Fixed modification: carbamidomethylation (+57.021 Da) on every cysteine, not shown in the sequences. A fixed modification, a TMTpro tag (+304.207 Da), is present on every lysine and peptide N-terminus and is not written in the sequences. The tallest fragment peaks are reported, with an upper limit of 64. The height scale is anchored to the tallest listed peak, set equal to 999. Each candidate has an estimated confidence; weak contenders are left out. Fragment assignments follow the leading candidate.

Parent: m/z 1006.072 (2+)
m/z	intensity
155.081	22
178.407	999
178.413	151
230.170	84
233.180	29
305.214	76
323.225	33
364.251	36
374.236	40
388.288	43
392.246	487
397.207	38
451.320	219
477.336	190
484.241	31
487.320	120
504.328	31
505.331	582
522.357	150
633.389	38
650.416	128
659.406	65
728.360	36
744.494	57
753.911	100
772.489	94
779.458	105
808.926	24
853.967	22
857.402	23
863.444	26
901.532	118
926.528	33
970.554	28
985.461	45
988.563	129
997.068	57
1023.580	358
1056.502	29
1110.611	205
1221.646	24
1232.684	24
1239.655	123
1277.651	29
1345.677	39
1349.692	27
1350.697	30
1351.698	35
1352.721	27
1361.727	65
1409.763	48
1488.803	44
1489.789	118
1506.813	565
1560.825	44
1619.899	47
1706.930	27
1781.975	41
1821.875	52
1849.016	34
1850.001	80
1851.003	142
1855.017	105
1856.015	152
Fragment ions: 451.320 y1 +K, 522.357 y2 +A, 650.416 y3 +Q, 779.458 y4 +E, 926.528 y5 +F, 1023.580 y6 +P, 1110.611 y7 +S, 1239.655 y8 +E, 1409.763 y10 +GI, 1506.813 y11 +P, 753.911 y11++, 1619.899 y12 +I, 392.246 b1 +S, 505.331 b2 +I, 659.406 b4 +PG, 772.489 b5 +I, 901.532 b6 +E, 988.563 b7 +S, 1232.684 b9 +PF, 1361.727 b10 +E, 1489.789 b11 +Q, 1560.825 b12 +A, 633.389 y3-NH3, 1221.646 y8-H2O, 1488.803 y11-H2O, 487.320 b2-H2O, 970.554 b7-H2O, 364.251 a1, 477.336 a2, 744.494 a5, 997.068 p-H2O++, 155.081 PG internal, 397.207 PGIE internal, 484.241 PGIES internal, 305.214 cleaved tag
Putative IDs: {"SIPGIESPFEQAK": "near certain"}
PTMs: only the fixed ones
Molecular formula: C79[13C]14H149N17[15N]4O27
Calculated monoisotopic mass: 2010.1283 Da
Explained intensity: 65%
Protein match: X-ray repair cross-complementing protein 5 (XRCC5, P13010)
Position in protein: 23-35
Neutral mass: 2010.129 Da
Cleavage: one end was not made by the enzyme
Order not shown by the fragments: none

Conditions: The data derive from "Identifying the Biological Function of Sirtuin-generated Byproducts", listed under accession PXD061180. Species: Homo sapiens. The sample: strain: HCT116; material: cell lysate; extract: soluble fraction after 48-58 °C heat gradient; multiplexed treatments: water control, O-acetyl-ADP-ribose, ADP-ribose, nicotinamide, NAD, AMP (1 mM each). For digestion, trypsin was used. The fragmentation method was HCD, and the measurements were made on Orbitrap Fusion Lumos.